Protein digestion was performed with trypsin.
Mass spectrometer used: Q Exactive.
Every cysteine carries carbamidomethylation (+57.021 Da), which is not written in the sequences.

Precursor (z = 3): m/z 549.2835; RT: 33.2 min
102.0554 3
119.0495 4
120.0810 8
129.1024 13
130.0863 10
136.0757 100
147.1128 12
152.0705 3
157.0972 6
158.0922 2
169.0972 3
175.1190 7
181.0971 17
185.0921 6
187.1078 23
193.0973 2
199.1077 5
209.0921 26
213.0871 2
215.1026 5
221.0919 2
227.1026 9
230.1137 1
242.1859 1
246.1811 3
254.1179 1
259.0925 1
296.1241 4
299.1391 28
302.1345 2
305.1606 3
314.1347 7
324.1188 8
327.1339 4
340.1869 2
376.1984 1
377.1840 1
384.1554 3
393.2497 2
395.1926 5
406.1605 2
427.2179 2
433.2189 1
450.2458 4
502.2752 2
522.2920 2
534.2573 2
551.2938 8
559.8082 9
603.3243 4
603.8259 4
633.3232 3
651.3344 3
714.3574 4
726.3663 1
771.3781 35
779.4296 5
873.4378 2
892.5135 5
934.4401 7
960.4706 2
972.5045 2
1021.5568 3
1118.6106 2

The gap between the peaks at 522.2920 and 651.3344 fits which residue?
Delta = 129.0424; match: glutamate (E) (residue mass 129.0426).

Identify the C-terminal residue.
Residue: lysine (K).

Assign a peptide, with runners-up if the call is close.
- EPDVSPEIKEEFVK (prob. 0.99)

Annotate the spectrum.
b2-H2O at 209.0921, y1-H2O at 129.1024, y1 at 147.1128, y1-NH3 at 130.0863, b2 at 227.1026, y9(2+) at 559.8082, b3-H2O at 324.1188, F immonium at 120.0810, y9-NH3(2+) at 551.2938, a3 at 314.1347, a2 at 199.1077, y6 at 779.4296, y7 at 892.5135, y10(2+)+i at 603.8259, y10(2+) at 603.3243, y5 at 651.3344, a1 at 102.0554, y2 at 246.1811, y8 at 1021.5568, y5-H2O at 633.3232, y9 at 1118.6106, y3 at 393.2497, PEI internal at 340.1869, y8-H2O(2+) at 502.2752, DVS internal at 302.1345, y4 at 522.2920, SPEI internal at 427.2179, EEF internal at 406.1605, KEEF internal at 534.2573, PEIKEE internal at 726.3663
Likely also present: YYGYTGAFR (2+), giving y1 at 175.1190, b2 at 327.1339, b3 at 384.1554, y4 at 450.2458, y6 at 714.3574, y7 at 771.3781, y8 at 934.4401